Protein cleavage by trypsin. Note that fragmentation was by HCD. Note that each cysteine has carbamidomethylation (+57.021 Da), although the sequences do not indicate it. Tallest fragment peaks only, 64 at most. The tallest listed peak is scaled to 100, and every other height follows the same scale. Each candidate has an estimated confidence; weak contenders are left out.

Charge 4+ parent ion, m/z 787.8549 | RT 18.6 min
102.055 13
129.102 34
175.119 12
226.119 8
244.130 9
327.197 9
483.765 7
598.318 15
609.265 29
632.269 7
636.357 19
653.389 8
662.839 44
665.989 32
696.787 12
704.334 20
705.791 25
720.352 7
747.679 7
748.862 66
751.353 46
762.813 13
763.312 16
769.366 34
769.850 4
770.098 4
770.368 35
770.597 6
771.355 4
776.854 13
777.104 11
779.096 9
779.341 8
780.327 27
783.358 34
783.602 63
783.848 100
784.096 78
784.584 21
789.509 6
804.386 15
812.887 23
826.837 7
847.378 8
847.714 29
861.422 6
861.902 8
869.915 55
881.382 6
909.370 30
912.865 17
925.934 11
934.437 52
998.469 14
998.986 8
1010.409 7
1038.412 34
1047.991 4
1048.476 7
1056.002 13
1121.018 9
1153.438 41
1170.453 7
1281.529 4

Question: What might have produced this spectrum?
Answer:
- [Gln->pyro-Glu]-QPREDGNEEDKENQGDETQGQQPPQRR, 0.99

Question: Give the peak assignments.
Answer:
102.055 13 imm. E
129.102 34 none
175.119 12 y1
226.119 8 QP internal
244.130 9 DK internal
327.197 9 y5++
483.765 7 y8++
598.318 15 y10++
609.265 29 b5
632.269 7 b11-H2O++
636.357 19 y5-NH3
653.389 8 y5
662.839 44 y11++
665.989 32 y17+++
696.787 12 b12-H2O++
704.334 20 y18+++
705.791 25 b12++
720.352 7 y12++
747.679 7 none
748.862 66 y13++
751.353 46 none
762.813 13 b13++
763.312 16 b13++ 13C
769.366 34 none
769.850 4 none
770.098 4 none
770.368 35 none
770.597 6 none
771.355 4 none
776.854 13 none
777.104 11 none
779.096 9 none
779.341 8 none
780.327 27 b7
783.358 34 precursor-H2O++++
783.602 63 precursor-NH3++++
783.848 100 precursor-NH3++++ 13C
784.096 78 precursor-NH3++++ 13C2
784.584 21 none
789.509 6 none
804.386 15 y14-NH3++
812.887 23 y14++
826.837 7 b14++
847.378 8 y22+++
847.714 29 none
861.422 6 none
861.902 8 none
869.915 55 y15++
881.382 6 none
909.370 30 b8
912.865 17 b16++
925.934 11 none
934.437 52 y16++
998.469 14 none
998.986 8 none
1010.409 7 none
1038.412 34 b9
1047.991 4 none
1048.476 7 none
1056.002 13 y18++
1121.018 9 none
1153.438 41 b10
1170.453 7 none
1281.529 4 b11

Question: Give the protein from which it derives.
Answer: Y-box-binding protein 1 (YBX1, P67809), residues 254 to 280.

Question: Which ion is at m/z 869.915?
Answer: At m/z 869.915: y15++, corresponding to the last 15 residues (NQGDETQGQQPPQRR), charge 2+.

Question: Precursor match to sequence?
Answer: We calculate m/z 787.8532, so the error is +2.1 ppm.